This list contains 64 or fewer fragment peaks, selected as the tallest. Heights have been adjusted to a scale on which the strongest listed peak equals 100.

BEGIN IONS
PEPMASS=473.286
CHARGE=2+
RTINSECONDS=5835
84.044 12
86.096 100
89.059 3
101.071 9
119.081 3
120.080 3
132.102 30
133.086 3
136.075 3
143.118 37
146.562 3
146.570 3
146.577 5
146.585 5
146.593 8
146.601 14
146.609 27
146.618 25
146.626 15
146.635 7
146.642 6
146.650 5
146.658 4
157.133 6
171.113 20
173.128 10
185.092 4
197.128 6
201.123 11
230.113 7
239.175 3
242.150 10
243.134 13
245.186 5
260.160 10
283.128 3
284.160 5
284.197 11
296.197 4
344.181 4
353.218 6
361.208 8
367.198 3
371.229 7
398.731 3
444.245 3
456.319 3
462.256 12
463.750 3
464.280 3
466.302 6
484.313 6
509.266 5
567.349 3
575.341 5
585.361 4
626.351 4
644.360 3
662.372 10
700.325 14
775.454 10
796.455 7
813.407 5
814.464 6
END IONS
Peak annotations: y1 +L (132.10), y2 +Q (260.16), y3 +T (361.21), y4 +T (462.26), y5 +L (575.34), y6 +S (662.37), y7 +L (775.45), b2 +GL (171.11), b3 +L (284.20), b4 +S (371.23), b5 +L (484.31), b6 +T (585.36), b8 +TQ (814.46), y2-H2O (242.15), y2-NH3 (243.13), y3-NH3 (344.18), y4-H2O (444.25), y6-H2O (644.36), b4-H2O (353.22), b5-H2O (466.30), b6-H2O (567.35), b8-H2O (796.46), a2 (143.12), a5 (456.32), precursor-H2O++ (464.28), internal LS-CO (173.13), internal LS (201.12), internal TQ (230.11), immonium Q-NH3 (84.04), immonium L/I (86.10), immonium Q (101.07)
Best hit: GLLSLTTQL
Probability correct: 0.99
Monoisotopic mass: 944.5542 Da
Matched intensity: 64%
Cleavages seen: 7 of 8
Protein: Small ribosomal subunit protein mS27 (MRPS27, Q92552)
Position in protein: 351-359
Observed mass: 944.557 Da

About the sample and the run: Material from Homo sapiens was analysed. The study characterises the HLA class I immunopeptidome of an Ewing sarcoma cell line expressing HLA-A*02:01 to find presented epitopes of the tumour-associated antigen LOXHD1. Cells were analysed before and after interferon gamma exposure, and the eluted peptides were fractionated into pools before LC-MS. Recorded for this sample: run type: fraction series; strain: SK-N-MC expressing HLA-A*02:01; material: cells; health: Ewing sarcoma; treatment: interferon gamma; dose: 100 IU/mL; time: 24 h; extract: HLA class I peptides (bb7.2 immunoprecipitation); fraction: 2. The experiment did not involve protease digestion of the sample. The mass spectrometer used was Orbitrap Fusion, with HCD as the fragmentation method.